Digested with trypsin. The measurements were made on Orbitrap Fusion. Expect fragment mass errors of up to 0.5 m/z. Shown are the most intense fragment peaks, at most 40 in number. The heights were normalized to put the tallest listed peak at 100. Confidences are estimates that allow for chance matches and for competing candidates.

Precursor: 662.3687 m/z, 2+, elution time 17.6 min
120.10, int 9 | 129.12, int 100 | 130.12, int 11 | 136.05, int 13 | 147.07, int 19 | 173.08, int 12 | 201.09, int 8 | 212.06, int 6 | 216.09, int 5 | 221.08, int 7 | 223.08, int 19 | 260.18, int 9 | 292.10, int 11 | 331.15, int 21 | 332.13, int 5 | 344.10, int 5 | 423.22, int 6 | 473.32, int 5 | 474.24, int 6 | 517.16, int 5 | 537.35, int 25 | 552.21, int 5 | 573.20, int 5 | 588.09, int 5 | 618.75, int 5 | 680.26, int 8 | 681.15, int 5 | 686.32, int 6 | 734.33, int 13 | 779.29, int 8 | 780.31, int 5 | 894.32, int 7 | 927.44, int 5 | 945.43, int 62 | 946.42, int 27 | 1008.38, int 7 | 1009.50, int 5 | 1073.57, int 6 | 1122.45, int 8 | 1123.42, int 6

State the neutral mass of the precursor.
(m/z − 1.00728) × 2 = 1322.723 Da.

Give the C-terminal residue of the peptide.
Lysine, K.

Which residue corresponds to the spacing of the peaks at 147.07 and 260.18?
Gap of 113.11 observed, consistent with residue mass 113.08 for leucine or isoleucine (L/I).

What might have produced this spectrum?
SYKPNPYTILK
Estimated probability: 99%

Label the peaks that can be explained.
129.12 [y1-H2O], 945.43 [y8], 946.42 [y8 isotope], 537.35 [y9²⁺], 147.07 [y1], 223.08 [a2], 734.33 [y6], 136.05 [immonium Y], 260.18 [y2], 474.24 [y4], 1073.57 [y9], 927.44 [y8-H2O], 573.20 [b5-NH3], 473.32 [y8²⁺], 344.10 [b6²⁺], 618.75 [y10²⁺]